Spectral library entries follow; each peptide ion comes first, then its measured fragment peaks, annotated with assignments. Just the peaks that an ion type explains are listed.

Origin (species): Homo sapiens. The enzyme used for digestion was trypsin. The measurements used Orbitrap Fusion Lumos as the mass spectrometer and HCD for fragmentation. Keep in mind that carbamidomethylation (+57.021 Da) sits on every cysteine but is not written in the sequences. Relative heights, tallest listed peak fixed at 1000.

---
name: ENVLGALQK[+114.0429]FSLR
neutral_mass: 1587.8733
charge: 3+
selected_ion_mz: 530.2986
mz: [175.118,226.082,242.150,244.092,325.151,343.159,375.235,438.243,495.256,503.294,522.304,567.332,623.871,764.443,892.502,1005.573,1133.632]
intensity: [252,359,396,318,405,141,485,358,216,385,1000,385,322,848,679,281,302]
label: ["y1","b2-H2O","LQ internal","b2","b3-H2O","b3","y3","b4-H2O","b5-H2O","y7 2+","y4","y9 2+","y10 2+","y5","y6","y7","y9"]
Estimated confidence: 0.99